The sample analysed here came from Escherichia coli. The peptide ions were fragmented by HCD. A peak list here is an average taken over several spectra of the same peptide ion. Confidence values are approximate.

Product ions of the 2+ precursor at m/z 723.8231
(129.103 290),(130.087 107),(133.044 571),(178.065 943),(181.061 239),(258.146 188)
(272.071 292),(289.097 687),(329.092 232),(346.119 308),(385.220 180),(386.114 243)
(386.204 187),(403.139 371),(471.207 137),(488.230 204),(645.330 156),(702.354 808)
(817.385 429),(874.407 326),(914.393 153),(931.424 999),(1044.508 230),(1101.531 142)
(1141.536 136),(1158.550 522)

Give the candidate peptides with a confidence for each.
1) C[+57.0215]QGGLGGN[+0.9840]GGGQQQK | 99%

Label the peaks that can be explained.
931.42 y10
702.35 y7
289.10 b2
133.04 a1
1158.55 y13
817.39 y8
403.14 b4
874.41 y9
346.12 b3
272.07 b2-NH3
129.10 y1-H2O
386.11 b4-NH3
329.09 b3-NH3
1044.51 y11
258.15 y2-NH3
386.20 y3-NH3
385.22 y3-H2O
645.33 y6
914.39 y10-NH3
1101.53 y12
1141.54 y13-NH3
130.09 y1-NH3

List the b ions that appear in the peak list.
b2, b3 and b4.

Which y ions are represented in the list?
y6, y7, y8, y9, y10, y11, y12 and y13.

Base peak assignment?
The peak at m/z 931.424 belongs to y10, i.e. the last 10 residues (GGNGGGQQQK), charge 1+.